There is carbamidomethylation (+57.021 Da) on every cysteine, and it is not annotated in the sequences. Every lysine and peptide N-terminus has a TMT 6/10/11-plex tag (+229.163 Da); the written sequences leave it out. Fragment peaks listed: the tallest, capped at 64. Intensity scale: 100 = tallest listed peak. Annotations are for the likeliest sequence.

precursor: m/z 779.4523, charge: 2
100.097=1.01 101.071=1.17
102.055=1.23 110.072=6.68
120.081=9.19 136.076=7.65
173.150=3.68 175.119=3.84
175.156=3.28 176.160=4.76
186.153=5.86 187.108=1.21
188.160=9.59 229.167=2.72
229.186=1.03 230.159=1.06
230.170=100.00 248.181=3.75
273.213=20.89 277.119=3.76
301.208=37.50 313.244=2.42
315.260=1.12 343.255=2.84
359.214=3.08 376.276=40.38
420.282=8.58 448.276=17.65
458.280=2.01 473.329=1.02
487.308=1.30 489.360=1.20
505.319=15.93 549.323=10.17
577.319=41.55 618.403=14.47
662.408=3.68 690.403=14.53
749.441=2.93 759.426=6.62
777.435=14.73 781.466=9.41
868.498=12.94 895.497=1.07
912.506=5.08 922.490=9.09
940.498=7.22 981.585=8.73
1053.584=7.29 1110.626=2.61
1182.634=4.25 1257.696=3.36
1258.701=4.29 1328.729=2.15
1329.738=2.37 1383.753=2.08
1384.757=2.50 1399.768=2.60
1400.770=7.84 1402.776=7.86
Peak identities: y1 +K = 376.28, y2 +E = 505.32, y3 +L = 618.40, y4 +Y = 781.47, y5 +S = 868.50, y6 +L = 981.59, y7 +E = 1110.63, y8 +F = 1257.70, b1 +A = 301.21, b2 +F = 448.28, b3 +E = 577.32, b4 +L = 690.40, b5 +S = 777.44, b6 +Y = 940.50, b7 +L = 1053.58, b8 +E = 1182.63, y2-H2O = 487.31, b5-H2O = 759.43, b6-H2O = 922.49, a1 = 273.21, a2 = 420.28, a3 = 549.32, a4 = 662.41, a5 = 749.44, a6 = 912.51, FE internal = 277.12, immonium E = 102.06, immonium F = 120.08, immonium Y = 136.08, intact tag = 230.17, y8 isotope = 1258.70
Possible sequences:
1. AFELSYLEK	firm
Mods: only the fixed ones
Formula: C68[13C]8H118N12[15N]2O20
Error: +2.9 ppm
Bond coverage: 8 of 8
Observed mass: 1556.890 Da

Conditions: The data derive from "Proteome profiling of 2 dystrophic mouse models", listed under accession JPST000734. The sample comes from Mus musculus. Experimental condition: strain: C57BL/6 background; material: tibialis anterior muscle; health: mixed: healthy and Duchenne muscular dystrophy models; time: 16 weeks of age; multiplexed genotypes: wild type, mdx, mdx52 (3 mice each); fraction: IEF fraction 53. Protease for the digest: trypsin. The fragmentation method was HCD, and the measurements were made on Q Exactive.